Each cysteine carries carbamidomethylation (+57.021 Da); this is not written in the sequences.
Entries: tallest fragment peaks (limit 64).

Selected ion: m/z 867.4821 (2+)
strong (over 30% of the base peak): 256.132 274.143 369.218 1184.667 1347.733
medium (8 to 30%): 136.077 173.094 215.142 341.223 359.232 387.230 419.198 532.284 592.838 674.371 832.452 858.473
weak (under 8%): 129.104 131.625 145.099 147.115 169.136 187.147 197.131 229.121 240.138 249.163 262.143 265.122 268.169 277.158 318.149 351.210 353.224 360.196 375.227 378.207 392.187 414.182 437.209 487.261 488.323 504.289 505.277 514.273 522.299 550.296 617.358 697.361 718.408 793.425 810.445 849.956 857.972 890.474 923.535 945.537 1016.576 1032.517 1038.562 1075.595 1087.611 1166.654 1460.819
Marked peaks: 147.115 y1 +K, 262.143 y2 +D, 375.227 y3 +L, 617.358 y5 +EL, 718.408 y6 +T, 832.452 y7 +N, 945.537 y8 +I, 1016.576 y9 +A, 1087.611 y10 +A, 1184.667 y11 +P, 592.838 y11²⁺, 1347.733 y12 +Y, 674.371 y12²⁺, 1460.819 y13 +I, 173.094 b2 +TA, 274.143 b3 +T, 387.230 b4 +I, 550.296 b5 +Y, 129.104 y1-H2O, 1166.654 y11-H2O, 256.132 b3-H2O, 369.218 b4-H2O, 532.284 b5-H2O, 145.099 a2, 359.232 a4, 522.299 a5, 858.473 precursor-H2O²⁺, 187.147 int. TI-CO, 197.131 int. TI-H2O, 215.142 int. TI, 229.121 int. LD, 240.138 int. PAA, 249.163 int. IY-CO, 277.158 int. IY, 353.224 int. PAAI, 360.196 int. TIY-H2O, 378.207 int. TIY, 136.077 imm Y
Leading candidate: TATIYPAAINTELLDK
Chance of being right: 99%
Elemental formula: C78H128N18O26 | Calculated monoisotopic mass: 1732.9247 Da | Explained intensity: 79% | Bonds covered: 13 of 15 | Source protein: SDR family oxidoreductase (RAK27_00575, A0AAW9JKS0) | Protein positions: 181-196 | Precursor neutral mass: 1732.950 Da | Residues whose order the peaks leave open: T1-A2, E12-L13

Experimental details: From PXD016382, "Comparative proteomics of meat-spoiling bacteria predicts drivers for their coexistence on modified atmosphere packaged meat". Sample conditions: material: bacterial cells; medium: meat simulation medium; time: exponential growth phase. Digestion was done with trypsin. Which instrument and fragmentation? Q Exactive HF-X and HCD.